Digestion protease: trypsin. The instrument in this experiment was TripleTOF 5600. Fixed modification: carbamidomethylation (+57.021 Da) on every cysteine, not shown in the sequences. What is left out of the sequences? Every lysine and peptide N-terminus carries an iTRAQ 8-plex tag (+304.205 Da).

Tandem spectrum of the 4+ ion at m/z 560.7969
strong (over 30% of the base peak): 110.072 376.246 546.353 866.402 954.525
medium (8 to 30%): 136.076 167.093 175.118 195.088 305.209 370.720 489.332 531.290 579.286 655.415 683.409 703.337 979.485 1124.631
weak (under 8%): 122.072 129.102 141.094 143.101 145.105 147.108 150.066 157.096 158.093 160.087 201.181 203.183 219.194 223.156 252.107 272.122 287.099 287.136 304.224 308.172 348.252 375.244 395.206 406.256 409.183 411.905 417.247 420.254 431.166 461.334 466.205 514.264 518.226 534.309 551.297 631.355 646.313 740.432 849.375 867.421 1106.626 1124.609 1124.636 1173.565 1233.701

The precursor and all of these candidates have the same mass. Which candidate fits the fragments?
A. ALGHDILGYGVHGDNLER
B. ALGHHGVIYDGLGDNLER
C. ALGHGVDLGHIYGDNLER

C
Totals of matched b and y ions: 9 for A, 9 for B and 19 for C.

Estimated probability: 0.99
Ions assigned:
y(1) +R	175.118
y(3) +LE	417.247
y(4) +N	531.290
y(5) +D	646.313
y(6) +G	703.337
y(7) +Y	866.402
y(8) +I	979.485
y(10) +GH	1173.565
b(1) +A	376.246
b(2) +L	489.332
b(3) +G	546.353
b(4) +H	683.409
b(5) +G	740.432
b(5)^2+	370.720
b(6)^2+ +V	420.254
b(7) +D	954.525
b(8)^2+ +L	534.309
b(9) +G	1124.636
b(10)^2+ +H	631.355
y(1)-NH3	158.093
y(2)-NH3	287.136
y(4)-NH3	514.264
y(7)-NH3	849.375
y(16)-H2O^2+	867.421
b(9)-H2O	1106.626
a(1)	348.252
a(2)	461.334
a(4)	655.415
internal GV-CO	129.102
internal GV	157.096
internal GH-CO	167.093
internal GH	195.088
internal GHG	252.107
internal GVD	272.122
internal GDN	287.099
internal LGH	308.172
internal HGVD	409.183
imm H	110.072
imm Y	136.076
cleaved tag	305.209